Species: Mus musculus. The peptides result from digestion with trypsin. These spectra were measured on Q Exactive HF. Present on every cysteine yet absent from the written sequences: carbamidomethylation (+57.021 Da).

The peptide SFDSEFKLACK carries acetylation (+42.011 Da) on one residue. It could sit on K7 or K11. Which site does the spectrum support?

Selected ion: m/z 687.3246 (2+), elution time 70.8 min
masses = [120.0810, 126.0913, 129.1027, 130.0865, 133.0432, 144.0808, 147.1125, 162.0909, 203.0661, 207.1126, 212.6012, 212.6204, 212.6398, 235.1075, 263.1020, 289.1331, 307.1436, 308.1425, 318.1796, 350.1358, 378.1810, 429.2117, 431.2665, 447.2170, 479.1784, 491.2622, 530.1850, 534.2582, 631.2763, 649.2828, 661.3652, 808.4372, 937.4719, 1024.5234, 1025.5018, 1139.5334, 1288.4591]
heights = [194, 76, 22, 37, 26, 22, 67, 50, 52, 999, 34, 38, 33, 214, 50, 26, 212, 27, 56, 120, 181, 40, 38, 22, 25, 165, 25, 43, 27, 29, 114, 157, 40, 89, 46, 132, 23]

The modified site is K7, giving SFDSEFK(ac)LACK. K7 accounts for y2 at 307.1436, y3 at 378.1810 and y4 at 491.2622, which K11 cannot do.

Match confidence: 99%
Marked peaks:
ion	m/z
imm. F	120.0810
imm. K(ac)-NH3	126.0913
y1-H2O	129.1027
y1-NH3	130.0865
imm. C(cam)	133.0432
y1	147.1125
DS internal	203.0661
a2	207.1126
b2	235.1075
FD internal	263.1020
y2-H2O	289.1331
y2	307.1436
FK(ac) internal	318.1796
b3	350.1358
y3	378.1810
FK(ac)L internal	431.2665
FDSE internal	479.1784
y4	491.2622
b9^2+	534.2582
y5	661.3652
y6	808.4372
y7	937.4719
y8	1024.5234
y9	1139.5334